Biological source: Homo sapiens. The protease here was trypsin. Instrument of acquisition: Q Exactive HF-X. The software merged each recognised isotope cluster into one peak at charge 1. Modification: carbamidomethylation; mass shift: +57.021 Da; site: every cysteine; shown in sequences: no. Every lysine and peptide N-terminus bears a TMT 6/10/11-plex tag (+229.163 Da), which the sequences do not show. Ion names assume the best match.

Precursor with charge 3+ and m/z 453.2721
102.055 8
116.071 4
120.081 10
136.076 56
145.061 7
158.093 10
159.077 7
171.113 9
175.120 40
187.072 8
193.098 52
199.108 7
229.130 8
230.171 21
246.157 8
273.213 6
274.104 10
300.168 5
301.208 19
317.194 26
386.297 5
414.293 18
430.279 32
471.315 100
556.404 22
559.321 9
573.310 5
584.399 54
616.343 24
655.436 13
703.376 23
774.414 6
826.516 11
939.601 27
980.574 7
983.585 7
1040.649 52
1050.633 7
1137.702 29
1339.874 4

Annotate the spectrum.
175.120: y1 +R, 246.157: y2 +A, 317.194: y3 +A, 430.279: y4 +L, 559.321: y5 +E, 616.343: y6 +G, 703.376: y7 +S, 774.414: y8 +A, 301.208: b1 +A, 414.293: b2 +L, 471.315: b3 +G, 584.399: b4 +L, 655.436: b5 +A, 158.093: y1-NH3, 229.130: y2-NH3, 300.168: y3-NH3, 273.213: a1, 386.297: a2, 556.404: a4, 145.061: int. SG, 159.077: int. AS, 171.113: int. LG, 187.072: int. GE, 274.104: int. SGE, 102.055: immonium E, 230.171: cleaved tag

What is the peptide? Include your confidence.
1. ALGLASGELAAR	99%